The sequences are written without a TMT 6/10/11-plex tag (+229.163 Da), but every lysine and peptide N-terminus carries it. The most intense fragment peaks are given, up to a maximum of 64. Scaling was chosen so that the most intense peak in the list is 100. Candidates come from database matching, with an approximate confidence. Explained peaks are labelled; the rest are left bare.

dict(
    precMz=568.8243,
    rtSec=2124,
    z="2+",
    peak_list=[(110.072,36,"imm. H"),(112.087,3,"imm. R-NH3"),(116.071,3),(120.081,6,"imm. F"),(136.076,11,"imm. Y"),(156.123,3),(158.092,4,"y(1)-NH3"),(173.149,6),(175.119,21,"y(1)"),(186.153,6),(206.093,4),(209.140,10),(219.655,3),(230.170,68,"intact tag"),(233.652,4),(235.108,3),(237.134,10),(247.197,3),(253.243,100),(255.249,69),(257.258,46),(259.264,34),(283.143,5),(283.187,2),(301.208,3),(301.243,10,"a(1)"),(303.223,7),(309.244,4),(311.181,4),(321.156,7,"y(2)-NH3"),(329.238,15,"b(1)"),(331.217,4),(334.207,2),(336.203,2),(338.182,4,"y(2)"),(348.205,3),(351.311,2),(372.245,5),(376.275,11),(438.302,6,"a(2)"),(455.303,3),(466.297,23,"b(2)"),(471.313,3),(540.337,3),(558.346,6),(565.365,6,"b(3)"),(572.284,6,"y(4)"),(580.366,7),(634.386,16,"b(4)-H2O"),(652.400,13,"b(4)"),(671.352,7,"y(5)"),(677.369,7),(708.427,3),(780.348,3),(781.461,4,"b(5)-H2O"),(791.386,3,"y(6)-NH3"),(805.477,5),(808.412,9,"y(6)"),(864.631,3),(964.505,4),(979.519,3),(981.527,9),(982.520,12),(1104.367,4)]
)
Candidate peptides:
  VHVSFYR - 99%
Calculated monoisotopic mass: 1135.6341 Da
Precursor mass error: -0.1 ppm
Matched intensity: 39%
Bonds covered: 6 of 6
Neutral mass: 1135.634 Da
Stretches of unproven order: none

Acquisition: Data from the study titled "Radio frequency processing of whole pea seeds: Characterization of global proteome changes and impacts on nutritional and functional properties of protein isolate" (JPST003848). organism=Lathyrus oleraceus subsp. oleraceus. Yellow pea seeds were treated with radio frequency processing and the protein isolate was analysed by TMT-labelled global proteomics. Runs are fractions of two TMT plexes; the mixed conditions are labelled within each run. Sample details: material: seed protein isolate. The proteins underwent trypsin digestion. Instrument for these spectra: Q Exactive.